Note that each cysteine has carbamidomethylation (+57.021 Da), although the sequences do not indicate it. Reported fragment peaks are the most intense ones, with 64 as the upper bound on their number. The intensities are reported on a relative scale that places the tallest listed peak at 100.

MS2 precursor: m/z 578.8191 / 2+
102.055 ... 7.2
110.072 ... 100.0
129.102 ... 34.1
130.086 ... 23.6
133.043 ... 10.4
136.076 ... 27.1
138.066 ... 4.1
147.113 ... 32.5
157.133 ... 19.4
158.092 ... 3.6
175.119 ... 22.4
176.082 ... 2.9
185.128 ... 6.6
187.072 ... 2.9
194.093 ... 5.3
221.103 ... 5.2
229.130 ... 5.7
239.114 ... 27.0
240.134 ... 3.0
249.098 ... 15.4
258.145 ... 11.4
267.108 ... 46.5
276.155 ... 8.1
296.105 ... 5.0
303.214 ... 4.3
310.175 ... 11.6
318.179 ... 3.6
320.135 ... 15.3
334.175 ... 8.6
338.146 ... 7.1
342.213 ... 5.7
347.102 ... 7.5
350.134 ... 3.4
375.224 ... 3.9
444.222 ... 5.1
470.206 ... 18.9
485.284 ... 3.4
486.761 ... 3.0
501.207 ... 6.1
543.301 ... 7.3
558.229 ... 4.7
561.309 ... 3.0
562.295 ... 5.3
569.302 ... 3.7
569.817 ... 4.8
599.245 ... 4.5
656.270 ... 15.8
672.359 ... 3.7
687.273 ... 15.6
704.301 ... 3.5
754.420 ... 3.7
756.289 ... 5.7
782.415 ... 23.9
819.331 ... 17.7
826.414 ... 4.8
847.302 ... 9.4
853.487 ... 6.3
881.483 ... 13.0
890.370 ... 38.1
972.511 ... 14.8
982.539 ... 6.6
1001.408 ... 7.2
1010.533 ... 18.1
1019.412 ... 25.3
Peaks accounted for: 147.113 -> y1, 276.155 -> y2, 375.224 -> y3, 672.359 -> y6, 972.511 -> y9, 486.761 -> y9^2+, 543.301 -> y10^2+, 185.128 -> b2, 485.284 -> b5, 782.415 -> b8, 881.483 -> b9, 1010.533 -> b10, 129.102 -> y1-18, 130.086 -> y1-17, 258.145 -> y2-18, 157.133 -> a2, 754.420 -> a8, 853.487 -> a9, 982.539 -> a10, 569.817 -> precursor-18^2+, 102.055 -> Imm-E
Peptide candidates:
* ALSGRPAEVEK [near certain]
PTMs: none; Elemental formula: C49H85N15O17; Calculated monoisotopic mass: 1155.6248 Da; Matched intensity: 32%; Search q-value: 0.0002; Protein: Endoplasmic reticulum mannosyl-oligosaccharide 1,2-alpha-mannosidase (Man1b1, A2AJ15); Location: 76-86; Organism: Mus musculus; Neutral mass: 1155.624 Da; Order not shown by the fragments: S3-R5, P6-E8
Another precursor seems to contribute: HEAYGECYK, charge 2, m/z 578.74; its peaks: 267.108 -> b2, 310.175 -> y2, 338.146 -> b3, 470.206 -> y3, 501.207 -> b4, 558.229 -> b5, 599.245 -> y4, 656.270 -> y5, 687.273 -> b6, 819.331 -> y6, 847.302 -> b7, 890.370 -> y7, 1019.412 -> y8

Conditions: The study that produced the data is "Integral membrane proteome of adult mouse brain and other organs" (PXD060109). This sample is of Mus musculus origin. Conditions of this sample: genotype: wild type; material: intestine; extract: integral membrane fraction (carbonate-extracted); time: adult. Cleaved with trypsin.